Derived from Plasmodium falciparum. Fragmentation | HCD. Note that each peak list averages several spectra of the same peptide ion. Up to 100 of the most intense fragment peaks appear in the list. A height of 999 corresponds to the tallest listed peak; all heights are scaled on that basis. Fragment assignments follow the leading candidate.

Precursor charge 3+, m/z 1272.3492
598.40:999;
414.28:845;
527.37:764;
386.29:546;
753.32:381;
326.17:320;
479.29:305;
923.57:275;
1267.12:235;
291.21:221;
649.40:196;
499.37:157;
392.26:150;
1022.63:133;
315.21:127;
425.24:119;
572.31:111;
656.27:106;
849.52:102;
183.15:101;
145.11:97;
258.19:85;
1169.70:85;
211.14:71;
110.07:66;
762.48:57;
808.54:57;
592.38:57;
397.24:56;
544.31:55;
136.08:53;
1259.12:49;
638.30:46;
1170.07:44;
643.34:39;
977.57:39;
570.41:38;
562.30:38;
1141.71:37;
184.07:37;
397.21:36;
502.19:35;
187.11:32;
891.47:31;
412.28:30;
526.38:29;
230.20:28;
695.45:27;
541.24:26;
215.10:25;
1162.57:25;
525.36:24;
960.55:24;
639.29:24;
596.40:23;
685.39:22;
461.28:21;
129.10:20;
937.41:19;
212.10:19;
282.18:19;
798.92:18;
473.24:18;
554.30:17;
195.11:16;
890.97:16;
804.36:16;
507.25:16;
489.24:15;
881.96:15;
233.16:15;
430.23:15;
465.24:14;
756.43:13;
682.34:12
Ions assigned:
mz,ion
291.21,y1+
392.26,y2+
479.29,y3+
592.38,y4+
649.40,y5+
762.48,y6+
849.52,y7+
977.57,y8+
798.92,y13++
890.97,y15++
1170.07,y21++
1267.12,y23++
258.19,b1+
315.21,b2+
414.28,b3+
527.37,b4+
598.40,b5+
695.45,b6+
808.54,b7+
923.57,b8+
1022.63,b9+
1169.70,b10+
461.28,y3-H2O+
960.55,y8-NH3+
881.96,y15-H2O++
230.20,a1+
386.29,a3+
499.37,a4+
570.41,a5+
1141.71,a10+
183.15,int(PI-CO)
187.11,int(DV-CO)
195.11,int(PP)
211.14,int(PI)
215.10,int(DV)
282.18,int(IAP)
326.17,int(PID)
397.21,int(APID)
425.24,int(PIDV)
502.19,int(PTGMD)
507.25,int(PPGPTG)
541.24,int(PGPTGM)
572.31,int(PIDVF)
685.39,int(PIDVFI)
110.07,immonium H
145.11,tag ion
891.47,y15++ 13C
Proposed sequence: (+144.10)-LGVIAPIDVFIPPGPTGMDPSHTSFFQSLGISTK(+144.10) - 99%
Modified residues: an iTRAQ 4-plex tag on the N-terminus and an iTRAQ 4-plex tag on K34
Chemical formula: C171[13C]6H276N40[15N]2O49S
Bond coverage: 22 of 33